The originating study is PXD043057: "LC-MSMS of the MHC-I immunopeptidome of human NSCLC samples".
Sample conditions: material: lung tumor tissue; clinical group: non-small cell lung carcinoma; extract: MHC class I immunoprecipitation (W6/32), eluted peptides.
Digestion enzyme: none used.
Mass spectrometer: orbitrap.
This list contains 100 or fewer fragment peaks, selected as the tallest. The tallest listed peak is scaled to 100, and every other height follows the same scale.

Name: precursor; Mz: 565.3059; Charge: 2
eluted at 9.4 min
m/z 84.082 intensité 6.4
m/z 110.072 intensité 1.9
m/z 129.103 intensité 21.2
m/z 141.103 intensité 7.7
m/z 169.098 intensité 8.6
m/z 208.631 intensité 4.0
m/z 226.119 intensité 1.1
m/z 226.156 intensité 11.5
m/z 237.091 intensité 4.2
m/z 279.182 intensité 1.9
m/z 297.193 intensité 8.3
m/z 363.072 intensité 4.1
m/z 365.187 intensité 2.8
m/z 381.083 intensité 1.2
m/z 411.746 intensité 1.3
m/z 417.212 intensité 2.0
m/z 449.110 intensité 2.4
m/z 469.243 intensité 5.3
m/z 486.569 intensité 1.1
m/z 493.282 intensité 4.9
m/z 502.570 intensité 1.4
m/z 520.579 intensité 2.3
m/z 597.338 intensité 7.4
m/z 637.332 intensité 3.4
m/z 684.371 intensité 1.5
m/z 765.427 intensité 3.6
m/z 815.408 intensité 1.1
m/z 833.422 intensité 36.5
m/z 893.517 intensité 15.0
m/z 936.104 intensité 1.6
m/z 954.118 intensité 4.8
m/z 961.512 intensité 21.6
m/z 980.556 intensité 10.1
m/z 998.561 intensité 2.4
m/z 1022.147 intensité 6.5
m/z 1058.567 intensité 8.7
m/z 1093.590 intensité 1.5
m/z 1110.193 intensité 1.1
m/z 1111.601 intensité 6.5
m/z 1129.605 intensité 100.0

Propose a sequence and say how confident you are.
APKPQDKKSM
Confidence: 99%

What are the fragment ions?
* 84.082 = immonium K-NH3
* 141.103 = a2
* 169.098 = b2
* 226.119 = int(PQ)
* 226.156 = int(PK)
* 237.091 = y2
* 279.182 = b3-H2O
* 297.193 = b3
* 365.187 = y3
* 417.212 = y7^2
* 469.243 = int(KPQD)
* 493.282 = y4
* 597.338 = int(PQDKK)
* 637.332 = b6
* 684.371 = int(PQDKKS)
* 765.427 = b7
* 815.408 = y7-H2O
* 833.422 = y7
* 893.517 = b8
* 961.512 = y8
* 980.556 = b9
* 1058.567 = y9
* 1129.605 = p

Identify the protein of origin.
Activity-dependent neuroprotector homeobox protein (ADNP, Q9H2P0), residues 272 to 281.

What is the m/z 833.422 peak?
The signal at m/z 833.422 corresponds to y7, namely the last 7 residues (PQDKKSM), charge 1+.